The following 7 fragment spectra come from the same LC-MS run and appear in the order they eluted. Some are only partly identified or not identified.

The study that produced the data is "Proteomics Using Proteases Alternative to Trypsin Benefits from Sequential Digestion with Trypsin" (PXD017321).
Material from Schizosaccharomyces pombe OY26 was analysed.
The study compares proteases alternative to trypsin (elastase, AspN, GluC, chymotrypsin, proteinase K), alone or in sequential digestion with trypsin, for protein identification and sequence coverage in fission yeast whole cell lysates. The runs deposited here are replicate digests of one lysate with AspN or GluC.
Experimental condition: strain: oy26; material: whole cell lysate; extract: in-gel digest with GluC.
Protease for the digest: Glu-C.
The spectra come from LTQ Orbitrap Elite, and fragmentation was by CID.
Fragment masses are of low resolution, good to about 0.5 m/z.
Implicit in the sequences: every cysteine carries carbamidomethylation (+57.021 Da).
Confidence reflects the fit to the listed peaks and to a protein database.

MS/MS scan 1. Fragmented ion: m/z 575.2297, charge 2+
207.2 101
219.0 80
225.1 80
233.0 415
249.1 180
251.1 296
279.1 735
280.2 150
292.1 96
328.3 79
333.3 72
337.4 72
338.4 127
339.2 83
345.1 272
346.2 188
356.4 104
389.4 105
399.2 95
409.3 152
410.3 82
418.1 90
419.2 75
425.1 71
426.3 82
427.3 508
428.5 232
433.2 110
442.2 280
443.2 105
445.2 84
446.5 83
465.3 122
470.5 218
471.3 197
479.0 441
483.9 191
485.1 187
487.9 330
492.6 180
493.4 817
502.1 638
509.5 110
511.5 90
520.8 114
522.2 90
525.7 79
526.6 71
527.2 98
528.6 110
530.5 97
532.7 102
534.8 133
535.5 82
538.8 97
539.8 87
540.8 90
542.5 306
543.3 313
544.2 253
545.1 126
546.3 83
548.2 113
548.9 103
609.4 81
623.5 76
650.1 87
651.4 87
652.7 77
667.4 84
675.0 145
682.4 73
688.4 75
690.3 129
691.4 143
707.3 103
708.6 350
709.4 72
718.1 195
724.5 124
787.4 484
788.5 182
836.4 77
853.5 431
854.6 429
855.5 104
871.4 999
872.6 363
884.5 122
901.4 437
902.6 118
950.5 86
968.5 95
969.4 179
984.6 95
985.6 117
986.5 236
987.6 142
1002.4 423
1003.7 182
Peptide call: YDYKGCNTE, 0.95
Modified residues: only the fixed ones; Calculated mass: 1148.4444 Da; Matched intensity: 28%; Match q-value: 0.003
Marked peaks:
- y2, 249.1
- a2, 251.1
- b2, 279.1
- b3, 442.2
- b3 isotope, 443.2
- b5-H2O, 609.4
- y6-H2O, 690.3
- y6-NH3, 691.4
- b6, 787.4
- b6 isotope, 788.5
- y7, 871.4
- y7 isotope, 872.6
- b7, 901.4
- y8, 986.5
- y8 isotope, 987.6
- b8, 1002.4

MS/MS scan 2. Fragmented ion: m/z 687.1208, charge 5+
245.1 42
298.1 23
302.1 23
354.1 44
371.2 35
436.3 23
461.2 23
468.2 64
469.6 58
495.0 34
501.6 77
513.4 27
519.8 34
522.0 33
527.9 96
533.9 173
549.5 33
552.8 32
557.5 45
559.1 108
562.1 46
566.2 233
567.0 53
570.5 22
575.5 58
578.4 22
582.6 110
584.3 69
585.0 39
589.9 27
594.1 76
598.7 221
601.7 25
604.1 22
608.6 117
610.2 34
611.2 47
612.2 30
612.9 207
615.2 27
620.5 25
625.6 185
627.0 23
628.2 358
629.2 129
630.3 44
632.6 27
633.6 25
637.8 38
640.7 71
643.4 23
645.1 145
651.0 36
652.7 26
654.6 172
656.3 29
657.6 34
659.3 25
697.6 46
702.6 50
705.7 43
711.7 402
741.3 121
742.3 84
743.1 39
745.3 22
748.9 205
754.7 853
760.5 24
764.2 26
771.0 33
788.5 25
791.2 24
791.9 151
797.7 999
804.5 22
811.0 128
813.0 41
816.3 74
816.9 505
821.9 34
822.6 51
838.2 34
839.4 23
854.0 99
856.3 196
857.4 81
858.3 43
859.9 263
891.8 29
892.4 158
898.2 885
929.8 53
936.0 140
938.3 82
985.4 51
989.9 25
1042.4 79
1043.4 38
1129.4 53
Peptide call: no confident match

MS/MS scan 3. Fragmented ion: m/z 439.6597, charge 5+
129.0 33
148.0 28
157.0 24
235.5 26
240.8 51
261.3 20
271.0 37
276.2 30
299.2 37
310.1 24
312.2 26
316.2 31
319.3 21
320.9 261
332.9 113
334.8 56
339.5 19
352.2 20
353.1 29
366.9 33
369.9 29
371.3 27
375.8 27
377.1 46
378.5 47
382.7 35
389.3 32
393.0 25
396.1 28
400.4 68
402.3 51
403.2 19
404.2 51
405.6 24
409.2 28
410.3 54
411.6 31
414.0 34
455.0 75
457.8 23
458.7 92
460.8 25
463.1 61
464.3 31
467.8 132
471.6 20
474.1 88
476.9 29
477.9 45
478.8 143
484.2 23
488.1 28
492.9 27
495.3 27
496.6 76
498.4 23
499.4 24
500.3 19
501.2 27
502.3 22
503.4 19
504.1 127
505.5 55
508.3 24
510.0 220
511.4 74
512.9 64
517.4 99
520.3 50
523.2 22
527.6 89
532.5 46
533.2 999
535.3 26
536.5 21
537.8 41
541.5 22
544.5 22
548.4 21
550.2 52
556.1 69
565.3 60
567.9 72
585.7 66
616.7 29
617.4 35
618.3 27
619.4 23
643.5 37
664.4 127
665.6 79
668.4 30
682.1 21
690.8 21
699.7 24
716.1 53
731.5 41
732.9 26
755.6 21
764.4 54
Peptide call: RAAKAGIPTSLHTLLPYKKE, 0.90
Modified residues: none; Calculated mass: 2193.2634 Da; Matched intensity: 12%; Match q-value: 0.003
Marked peaks:
- y1, 148.0
- y2, 276.2
- b3, 299.2
- y5++, 332.9
- y3, 404.2
- b5, 498.4
- y13+++, 510.0
- y5, 664.4
- b7, 668.4

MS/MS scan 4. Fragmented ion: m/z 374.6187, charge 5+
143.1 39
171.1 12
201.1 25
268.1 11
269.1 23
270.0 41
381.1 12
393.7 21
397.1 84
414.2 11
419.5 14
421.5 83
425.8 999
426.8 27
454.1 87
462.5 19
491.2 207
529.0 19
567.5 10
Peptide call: none found

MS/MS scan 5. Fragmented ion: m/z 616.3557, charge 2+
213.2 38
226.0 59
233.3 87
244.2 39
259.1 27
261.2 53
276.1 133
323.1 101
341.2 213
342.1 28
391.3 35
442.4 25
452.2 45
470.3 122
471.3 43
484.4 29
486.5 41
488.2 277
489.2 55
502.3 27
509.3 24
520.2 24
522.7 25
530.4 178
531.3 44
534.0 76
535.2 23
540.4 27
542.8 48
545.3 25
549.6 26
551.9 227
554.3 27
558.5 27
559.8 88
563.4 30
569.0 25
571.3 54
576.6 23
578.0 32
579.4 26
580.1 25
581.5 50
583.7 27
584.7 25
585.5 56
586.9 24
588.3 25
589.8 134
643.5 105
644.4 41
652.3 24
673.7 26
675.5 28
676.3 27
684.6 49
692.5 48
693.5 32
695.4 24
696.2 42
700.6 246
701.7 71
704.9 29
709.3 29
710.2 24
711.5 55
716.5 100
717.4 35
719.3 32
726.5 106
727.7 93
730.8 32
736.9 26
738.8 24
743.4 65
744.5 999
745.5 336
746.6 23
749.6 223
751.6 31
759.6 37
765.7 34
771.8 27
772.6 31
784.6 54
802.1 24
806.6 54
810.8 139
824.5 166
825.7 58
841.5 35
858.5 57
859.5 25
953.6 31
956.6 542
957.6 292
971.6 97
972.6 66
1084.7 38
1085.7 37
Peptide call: unassigned

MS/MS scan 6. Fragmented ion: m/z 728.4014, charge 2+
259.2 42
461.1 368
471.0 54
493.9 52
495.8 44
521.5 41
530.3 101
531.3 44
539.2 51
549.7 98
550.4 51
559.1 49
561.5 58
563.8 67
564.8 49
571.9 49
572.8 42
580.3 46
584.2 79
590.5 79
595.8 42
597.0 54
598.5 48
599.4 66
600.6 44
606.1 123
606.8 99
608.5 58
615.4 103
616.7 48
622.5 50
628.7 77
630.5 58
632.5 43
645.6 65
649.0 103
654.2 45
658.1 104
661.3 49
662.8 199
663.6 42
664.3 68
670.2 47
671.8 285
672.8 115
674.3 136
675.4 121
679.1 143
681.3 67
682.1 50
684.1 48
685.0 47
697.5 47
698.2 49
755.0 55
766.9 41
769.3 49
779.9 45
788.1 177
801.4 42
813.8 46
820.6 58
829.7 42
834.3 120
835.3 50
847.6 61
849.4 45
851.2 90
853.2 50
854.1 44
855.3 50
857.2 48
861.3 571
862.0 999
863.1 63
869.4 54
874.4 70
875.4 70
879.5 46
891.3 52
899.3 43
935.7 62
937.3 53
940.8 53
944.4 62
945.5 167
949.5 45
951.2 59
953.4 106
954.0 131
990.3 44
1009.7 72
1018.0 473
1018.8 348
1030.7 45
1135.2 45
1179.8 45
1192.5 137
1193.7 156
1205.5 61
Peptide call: unknown

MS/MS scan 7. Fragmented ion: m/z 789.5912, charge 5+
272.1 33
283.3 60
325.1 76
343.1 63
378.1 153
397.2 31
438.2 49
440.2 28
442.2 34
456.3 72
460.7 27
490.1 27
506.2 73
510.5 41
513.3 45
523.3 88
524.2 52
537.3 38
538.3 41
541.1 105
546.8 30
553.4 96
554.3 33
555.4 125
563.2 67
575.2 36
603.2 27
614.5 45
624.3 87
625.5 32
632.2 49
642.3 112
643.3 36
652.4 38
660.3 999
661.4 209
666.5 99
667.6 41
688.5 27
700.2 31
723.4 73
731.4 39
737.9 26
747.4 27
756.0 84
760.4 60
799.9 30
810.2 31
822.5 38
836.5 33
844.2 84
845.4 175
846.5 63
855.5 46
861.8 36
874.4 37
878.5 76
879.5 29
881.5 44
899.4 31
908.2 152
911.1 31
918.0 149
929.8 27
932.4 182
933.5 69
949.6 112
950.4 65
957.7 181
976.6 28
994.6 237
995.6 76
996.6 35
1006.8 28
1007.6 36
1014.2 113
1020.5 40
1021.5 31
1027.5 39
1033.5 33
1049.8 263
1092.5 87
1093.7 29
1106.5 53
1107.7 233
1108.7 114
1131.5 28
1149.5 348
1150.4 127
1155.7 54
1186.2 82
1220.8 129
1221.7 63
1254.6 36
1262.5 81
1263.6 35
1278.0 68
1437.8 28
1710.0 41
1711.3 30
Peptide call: not identified